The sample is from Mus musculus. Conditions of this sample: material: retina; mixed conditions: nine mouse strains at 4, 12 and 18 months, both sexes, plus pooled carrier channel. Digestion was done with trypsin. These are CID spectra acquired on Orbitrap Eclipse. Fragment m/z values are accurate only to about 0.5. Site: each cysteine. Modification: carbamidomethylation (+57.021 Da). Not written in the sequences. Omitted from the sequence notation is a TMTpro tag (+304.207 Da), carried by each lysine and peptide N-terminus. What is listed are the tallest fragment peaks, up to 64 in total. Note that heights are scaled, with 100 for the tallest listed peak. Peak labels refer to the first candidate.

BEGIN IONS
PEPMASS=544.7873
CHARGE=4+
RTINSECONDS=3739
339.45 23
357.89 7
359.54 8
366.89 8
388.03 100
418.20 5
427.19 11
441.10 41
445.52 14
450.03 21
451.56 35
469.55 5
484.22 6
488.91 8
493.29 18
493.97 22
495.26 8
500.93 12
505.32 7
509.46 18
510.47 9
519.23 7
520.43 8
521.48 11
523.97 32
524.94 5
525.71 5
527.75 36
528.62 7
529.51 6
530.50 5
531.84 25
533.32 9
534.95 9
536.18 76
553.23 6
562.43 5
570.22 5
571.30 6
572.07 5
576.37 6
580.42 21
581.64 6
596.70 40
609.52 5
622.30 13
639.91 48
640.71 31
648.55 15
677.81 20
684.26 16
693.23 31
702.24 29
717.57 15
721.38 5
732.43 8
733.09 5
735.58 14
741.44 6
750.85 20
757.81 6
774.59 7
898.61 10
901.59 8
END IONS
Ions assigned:
* 339.45 = y3++
* 388.03 = y4++
* 445.52 = y5++
* 451.56 = y1
* 509.46 = y6++
* 580.42 = y2 or b8++
* 596.70 = y8++
* 639.91 = y9++
* 648.55 = b3
* 693.23 = b10-H2O++
* 702.24 = b10++
* 717.57 = b4-H2O
* 735.58 = b4
* 750.85 = b11++
* 774.59 = y4
* 898.61 = b5
Putative peptide: LTESYSSSQDPPEK - very high, 99%
Elemental formula: C82[13C]14H152N18[15N]4O34
Error: +0.4 ppm
Matched intensity: 42%
Neutral mass: 2175.120 Da
Cleavage: one end was not made by the enzyme
Order not fixed by the main ion series: L1-E3, P12-E13